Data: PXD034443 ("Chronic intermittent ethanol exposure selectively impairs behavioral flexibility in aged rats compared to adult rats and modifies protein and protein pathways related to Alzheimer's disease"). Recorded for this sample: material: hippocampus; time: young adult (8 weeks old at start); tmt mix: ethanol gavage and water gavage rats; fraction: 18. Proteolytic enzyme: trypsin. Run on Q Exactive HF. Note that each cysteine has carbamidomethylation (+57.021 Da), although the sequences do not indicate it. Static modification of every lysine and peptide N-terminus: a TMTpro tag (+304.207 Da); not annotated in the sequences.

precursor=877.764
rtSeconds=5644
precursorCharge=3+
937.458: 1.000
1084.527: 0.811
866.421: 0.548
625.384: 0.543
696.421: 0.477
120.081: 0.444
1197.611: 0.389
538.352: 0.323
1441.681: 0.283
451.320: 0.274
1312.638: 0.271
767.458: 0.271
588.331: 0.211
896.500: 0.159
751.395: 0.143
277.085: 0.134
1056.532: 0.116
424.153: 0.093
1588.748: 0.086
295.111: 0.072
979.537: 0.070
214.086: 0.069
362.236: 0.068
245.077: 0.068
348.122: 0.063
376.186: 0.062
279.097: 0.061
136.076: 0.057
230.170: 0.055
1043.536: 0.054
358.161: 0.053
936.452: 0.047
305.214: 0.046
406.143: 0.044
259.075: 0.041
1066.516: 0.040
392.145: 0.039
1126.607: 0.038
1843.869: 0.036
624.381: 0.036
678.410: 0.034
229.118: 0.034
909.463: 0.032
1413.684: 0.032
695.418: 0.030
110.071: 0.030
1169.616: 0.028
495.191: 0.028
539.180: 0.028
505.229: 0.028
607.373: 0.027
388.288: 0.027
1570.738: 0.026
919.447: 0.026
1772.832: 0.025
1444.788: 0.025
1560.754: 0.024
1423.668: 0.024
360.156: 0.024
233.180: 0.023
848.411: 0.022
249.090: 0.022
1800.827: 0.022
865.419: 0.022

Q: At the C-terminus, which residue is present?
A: Lysine, K.

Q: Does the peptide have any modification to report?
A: Yes: oxidation on M12.

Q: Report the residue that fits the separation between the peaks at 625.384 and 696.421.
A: For a gap of 71.037, the match is alanine (A), with residue mass 71.037.

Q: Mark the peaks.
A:
y1	451.320
y2	538.352
y3	625.384
y4	696.421
y5	767.458
y6	896.500
y7	1043.536
b1	362.236
b3	588.331
b4	751.395
b5	866.421
b6	937.458
b7	1084.527
b8	1197.611
b9	1312.638
b10	1441.681
b11	1588.748
y3-H2O	607.373
y4-H2O	678.410
y7-CH4SO	979.537
y8-CH4SO	1126.607
b5-H2O	848.411
b6-H2O	919.447
b7-H2O	1066.516
b10-H2O	1423.668
b11-H2O	1570.738
b13-CH4SO	1800.827
a6	909.463
a7	1056.532
a8	1169.616
a10	1413.684
a11	1560.754
int LD	229.118
int DE	245.077
int M(+15.99)E-CO	249.090
int M(+15.99)E-H2O	259.075
int M(+15.99)E	277.085
int YD	279.097
int FM(+15.99)	295.111
int M(+15.99)EA	348.122
int LDE	358.161
int FLD	376.186
int DEF	392.145
int EFM(+15.99)-H2O	406.143
int EFM(+15.99)	424.153
int FM(+15.99)EA	495.191
int FLDE	505.229
int DEFM(+15.99)	539.180
F immonium	120.081
Y immonium	136.076
tag ion	305.214

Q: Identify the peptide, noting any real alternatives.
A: {"GPEYDAFLDEFM(+15.99)EAASSK": 0.99}

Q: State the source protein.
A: NADP-dependent malic enzyme (Me1, P13697), residues 218 to 235.

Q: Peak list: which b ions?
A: b1, b3, b4, b5, b6, b7, b8, b9, b10 and b11.

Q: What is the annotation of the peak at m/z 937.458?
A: At m/z 937.458: b6, corresponding to the first 6 residues (GPEYDA), charge 1+.